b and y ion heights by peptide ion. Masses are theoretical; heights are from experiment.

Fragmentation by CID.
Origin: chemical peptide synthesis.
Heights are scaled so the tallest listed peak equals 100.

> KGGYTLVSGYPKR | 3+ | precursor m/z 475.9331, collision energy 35
136.074	1	imm. Y
175.119	2	y(1)
200.637	3	y(3)++
282.169	3	y(4)++
303.214	1	y(2)
310.679	6	y(5)++
354.195	18	y(6)++
360.208	1	b(7)++
400.267	25	y(3)
403.730	14	y(7)++
460.272	2	y(8)++
507.256	4	b(5)
510.795	3	y(9)++
563.330	7	y(4)
592.327	2	y(10)++
620.340	45	b(6)
649.349	100	y(12)++
707.383	39	y(6)
719.409	10	b(7)
806.441	8	b(8)
863.462	5	b(9)

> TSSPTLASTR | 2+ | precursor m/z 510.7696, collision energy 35
189.087	13	b(2)
276.167	10	y(2)
363.199	19	y(3)
373.172	42	b(4)
416.730	100	y(8)++
434.236	32	y(4)
547.320	10	y(5)
587.304	10	b(6)
648.367	6	y(6)
658.341	6	b(7)
745.420	84	y(7)
832.452	58	y(8)

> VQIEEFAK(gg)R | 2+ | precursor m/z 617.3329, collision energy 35
175.119	2	y(1)
228.134	37	b(2)
318.185	8	y(4)++
341.218	14	b(3)
417.257	22	y(2)
447.227	3	y(6)++
470.261	14	b(4)
488.294	29	y(3)
503.769	43	y(7)++
530.277	5	b(8)++
567.799	10	y(8)++
599.304	100	b(5)
635.362	36	y(4)
746.372	12	b(6)
764.405	36	y(5)
817.409	10	b(7)
893.448	54	y(6)
1006.532	83	y(7)
1059.547	10	b(8)

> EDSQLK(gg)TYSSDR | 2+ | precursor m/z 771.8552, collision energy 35
290.146	3	y(2)
377.178	14	y(3)
460.167	3	b(4)
464.210	39	y(4)
542.275	5	y(8)++
573.251	11	b(5)
606.304	2	y(9)++
627.273	40	y(5)
649.820	63	y(10)++
707.334	7	y(11)++
728.321	100	y(6)
815.389	22	b(6)
916.437	10	b(7)
970.459	61	y(7)
1079.500	9	b(8)
1083.543	22	y(8)
1166.532	6	b(9)
1211.601	2	y(9)
1253.564	2	b(10)
1298.634	2	y(10)
1368.591	5	b(11)